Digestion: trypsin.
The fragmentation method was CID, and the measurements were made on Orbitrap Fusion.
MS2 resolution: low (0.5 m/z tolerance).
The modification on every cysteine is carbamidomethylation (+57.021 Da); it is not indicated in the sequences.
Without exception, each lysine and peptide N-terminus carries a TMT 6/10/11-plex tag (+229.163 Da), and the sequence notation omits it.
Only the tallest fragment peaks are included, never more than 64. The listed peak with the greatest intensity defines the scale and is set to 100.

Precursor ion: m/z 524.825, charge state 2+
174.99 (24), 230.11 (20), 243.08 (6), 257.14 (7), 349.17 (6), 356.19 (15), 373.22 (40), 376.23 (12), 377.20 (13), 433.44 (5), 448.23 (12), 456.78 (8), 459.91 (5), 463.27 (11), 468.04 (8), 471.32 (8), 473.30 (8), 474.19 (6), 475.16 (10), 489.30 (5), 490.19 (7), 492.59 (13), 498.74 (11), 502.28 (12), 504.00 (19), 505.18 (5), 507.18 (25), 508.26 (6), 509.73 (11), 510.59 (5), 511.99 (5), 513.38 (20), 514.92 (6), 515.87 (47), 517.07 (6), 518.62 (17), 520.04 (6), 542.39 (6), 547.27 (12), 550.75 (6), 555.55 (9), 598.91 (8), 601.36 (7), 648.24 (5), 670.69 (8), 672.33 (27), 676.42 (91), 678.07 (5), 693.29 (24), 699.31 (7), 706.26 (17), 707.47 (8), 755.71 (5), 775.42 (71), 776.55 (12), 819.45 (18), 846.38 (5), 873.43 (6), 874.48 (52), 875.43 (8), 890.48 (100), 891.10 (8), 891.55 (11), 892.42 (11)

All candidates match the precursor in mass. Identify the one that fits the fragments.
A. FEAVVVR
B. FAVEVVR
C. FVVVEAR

It's B: FAVEVVR. Matched b and y fragment ions: 7 for A, 11 for B and 5 for C.

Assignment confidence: very high
Assigned peaks: 174.99 y1, 257.14 y2-17, 349.17 a1, 356.19 y3-17, 373.22 y3, 377.20 b1, 448.23 b2, 502.28 y4, 515.87 p-18^2, 547.27 b3, 601.36 y5, 672.33 y6, 676.42 b4, 775.42 b5, 776.55 b5 isotope, 874.48 b6, 875.43 b6 isotope